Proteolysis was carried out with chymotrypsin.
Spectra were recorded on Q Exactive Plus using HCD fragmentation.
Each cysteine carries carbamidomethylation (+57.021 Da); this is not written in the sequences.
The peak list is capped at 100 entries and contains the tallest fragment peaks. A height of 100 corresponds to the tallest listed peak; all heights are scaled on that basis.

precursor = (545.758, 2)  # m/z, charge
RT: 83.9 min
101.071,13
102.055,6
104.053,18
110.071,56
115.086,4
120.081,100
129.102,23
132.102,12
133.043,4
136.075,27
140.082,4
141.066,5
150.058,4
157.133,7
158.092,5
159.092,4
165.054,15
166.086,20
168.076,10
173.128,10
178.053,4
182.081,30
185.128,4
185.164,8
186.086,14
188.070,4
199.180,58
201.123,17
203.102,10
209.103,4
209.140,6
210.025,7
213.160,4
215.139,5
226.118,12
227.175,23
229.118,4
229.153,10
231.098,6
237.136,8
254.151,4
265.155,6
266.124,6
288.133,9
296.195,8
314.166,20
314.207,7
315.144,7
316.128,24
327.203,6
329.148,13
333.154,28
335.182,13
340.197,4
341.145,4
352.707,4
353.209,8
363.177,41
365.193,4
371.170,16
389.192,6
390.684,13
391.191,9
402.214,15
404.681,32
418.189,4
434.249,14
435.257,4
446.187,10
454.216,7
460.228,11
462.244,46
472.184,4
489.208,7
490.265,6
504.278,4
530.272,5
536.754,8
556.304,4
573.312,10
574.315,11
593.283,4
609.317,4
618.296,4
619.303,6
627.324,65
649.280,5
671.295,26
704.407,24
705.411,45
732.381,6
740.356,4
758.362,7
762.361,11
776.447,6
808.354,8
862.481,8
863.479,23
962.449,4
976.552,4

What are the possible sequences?
QGFMPGAHVF
Match probability: 0.99

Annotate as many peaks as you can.
y1 +F = 166.086 | y2 +V = 265.155 | y3 +H = 402.214 | y5 +GA = 530.272 | y6 +P = 627.324 | y6^2 = 314.166 | y7 +M = 758.362 | y9 +GF = 962.449 | b2 +QG = 186.086 | b3 +F = 333.154 | b2-18 = 168.076 | b3-18 = 315.144 | b3-17 = 316.128 | b4-18 = 446.187 | b7-18 = 671.295 | b8-18 = 808.354 | b8-18^2 = 404.681 | b9-18^2 = 454.216 | a1 = 101.071 | a2 = 158.092 | prec-18^2 = 536.754 | int(PGA) = 226.118 | int(GAH) = 266.124 | int(PGAH) = 363.177 | int(GAHV) = 365.193 | int(PGAHV) = 462.244 | immonium M = 104.053 | immonium H = 110.071 | immonium F = 120.081

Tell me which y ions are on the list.
y1, y2, y3, y5, y6, y7 and y9.

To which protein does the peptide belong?
Acyl-coenzyme A diphosphatase NUDT19 (NUDT19, A8MXV4), residues 53 to 62.

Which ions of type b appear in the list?
b2 and b3.